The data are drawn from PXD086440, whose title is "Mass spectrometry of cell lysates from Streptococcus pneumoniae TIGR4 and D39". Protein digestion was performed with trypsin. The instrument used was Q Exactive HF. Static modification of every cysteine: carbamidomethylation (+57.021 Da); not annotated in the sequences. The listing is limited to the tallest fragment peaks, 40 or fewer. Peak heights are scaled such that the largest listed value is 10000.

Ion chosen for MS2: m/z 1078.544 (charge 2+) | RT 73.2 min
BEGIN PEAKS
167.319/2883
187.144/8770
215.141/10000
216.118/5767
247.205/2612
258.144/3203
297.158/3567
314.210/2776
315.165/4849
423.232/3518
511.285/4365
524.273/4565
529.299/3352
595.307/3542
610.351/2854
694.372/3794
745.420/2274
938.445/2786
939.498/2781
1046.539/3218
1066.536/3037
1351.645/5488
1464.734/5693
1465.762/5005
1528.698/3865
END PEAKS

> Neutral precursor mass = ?
The value is 2155.073 Da, the product of (m/z − 1.00728) and 2.

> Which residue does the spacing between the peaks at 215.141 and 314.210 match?
The match is valine (V): gap 99.069, residue mass 99.068.

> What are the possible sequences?
1. TLVNTVLSM(+15.99)DKEDVATFEK, 0.99

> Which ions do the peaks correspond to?
524.273	y4
595.307	y5
694.372	y6
938.445	y8
1066.536	y9
1528.698	y13
215.141	b2
314.210	b3
529.299	b5
258.144	y2-H2O
511.285	b5-H2O
610.351	b6-H2O
187.144	a2
1046.539	p-CH4SO^2
315.165	internal-VNT

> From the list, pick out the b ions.
b2, b3 and b5.

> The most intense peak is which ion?
The peak at m/z 215.141 is b2: the first 2 residues (TL), charge 1+.

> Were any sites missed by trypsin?
The count is 1, after K11.